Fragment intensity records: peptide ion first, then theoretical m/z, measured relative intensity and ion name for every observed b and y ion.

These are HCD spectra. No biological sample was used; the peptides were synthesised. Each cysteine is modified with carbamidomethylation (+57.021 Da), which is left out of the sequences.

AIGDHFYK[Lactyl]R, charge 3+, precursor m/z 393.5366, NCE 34
175.119 33 y1
185.128 5 b2
242.150 1 b3
375.235 17 y2
411.716 31 y5^2+
469.230 4 y6^2+
497.741 16 y7^2+
538.298 63 y3
554.283 2 y8^2+
685.367 100 y4
822.426 9 y5
937.453 1 y6
994.474 3 y7

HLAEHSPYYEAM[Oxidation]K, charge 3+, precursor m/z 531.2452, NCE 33
147.113 19 y1
226.119 1 b4^2+
251.150 50 b2
294.148 15 y2
294.648 100 b5^2+
322.187 10 b3
338.164 52 b6^2+
365.185 19 y3
386.690 8 b7^2+
410.681 1 y6^2+
451.230 78 b4
459.207 40 y7^2+
468.222 17 b8^2+
494.228 15 y4
502.723 3 y8^2+
549.754 8 b9^2+
571.253 2 y9^2+
588.289 22 b5
614.275 18 b10^2+
649.794 9 b11^2+
657.291 43 y5
671.293 3 y11^2+
675.321 27 b6
723.311 1 b12^2+
727.835 3 y12^2+
772.374 1 b7
820.355 30 y6
917.407 49 y7
935.437 5 b8
1004.439 8 y8
1098.500 1 b9
1141.498 1 y9
1227.543 2 b10
1298.580 1 b11

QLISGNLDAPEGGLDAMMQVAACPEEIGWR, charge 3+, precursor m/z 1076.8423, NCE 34
175.119 29 y1
242.150 31 b2
355.234 18 b3
361.198 7 y2
418.220 34 y3
442.266 8 b4
531.304 25 y4
660.346 21 y5
726.414 10 b7
841.441 15 b8
886.442 86 y7
912.479 46 b9
1046.472 60 y8
1117.510 62 y9
1138.574 7 b11
1188.547 100 y10
1252.617 16 b13
1287.615 38 y11
1415.674 23 y12
1546.714 8 y13

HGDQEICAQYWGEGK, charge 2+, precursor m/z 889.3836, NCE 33
147.113 36 y1
195.088 67 b2
204.134 81 y2
310.115 40 b3
333.177 25 y3
390.198 100 y4
420.669 12 b7^2+
438.173 21 b4
567.216 68 b5
576.278 78 y5
680.300 69 b6
739.341 42 y6
840.331 28 b7
867.400 18 y7
911.368 24 b8
938.437 19 y8
1039.426 66 b9
1098.467 30 y9
1202.490 50 b10
1211.551 17 y10
1340.594 7 y11
1388.569 12 b11
1445.590 8 b12
1574.633 9 b13
1583.679 12 y13
1640.701 13 y14

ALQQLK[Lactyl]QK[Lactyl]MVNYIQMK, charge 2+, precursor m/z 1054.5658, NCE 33
147.113 35 y1
185.128 47 b2
278.153 52 y2
313.187 82 b3
406.212 62 y3
441.246 74 b4
519.296 62 y4
554.330 40 b5
682.359 47 y5
754.446 24 b6
796.402 100 y6
882.504 15 b7
895.471 66 y7
1026.511 64 y8
1213.661 11 b9
1226.627 70 y9
1354.686 69 y10
1554.802 71 y11
1667.886 17 y12

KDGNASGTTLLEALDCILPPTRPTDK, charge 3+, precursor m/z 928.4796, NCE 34
147.113 3 y1
244.129 2 b2
262.140 1 y2
407.725 4 y7^2+
415.194 1 b4
456.251 19 y8^2+
460.240 4 y4
473.235 4 b10^2+
486.231 3 b5
512.793 3 y9^2+
529.777 5 b11^2+
573.263 2 b6
594.299 9 b12^2+
616.341 2 y5
629.817 10 b13^2+
649.350 1 y11^2+
686.359 4 b14^2+
717.389 2 y6
731.332 3 b8
743.873 3 b15^2+
814.442 15 y7
832.380 6 b9
911.495 100 y8
945.464 15 b10
1024.579 23 y9
1058.548 12 b11
1137.663 7 y10
1162.599 1 b22^2+
1185.123 2 y22^2+
1187.590 9 b12
1258.627 11 b13
1261.650 1 b24^2+
1297.693 7 y11
1371.711 4 b14
1412.720 8 y12
1486.738 5 b15
1525.804 2 y13
1596.841 1 y14
1646.769 2 b16
1725.884 1 y15
1759.853 1 b17
1872.937 1 b18

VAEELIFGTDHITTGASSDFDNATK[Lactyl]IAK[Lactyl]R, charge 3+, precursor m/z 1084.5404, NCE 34
171.113 40 b2
175.119 100 y1
300.155 22 b3
375.235 10 y2
429.198 18 b4
446.272 63 y3
542.282 36 b5
559.356 55 y4
759.472 19 y5
860.520 71 y6
931.557 40 y7
1045.600 35 y8
1160.627 31 y9
1355.670 14 y24^2+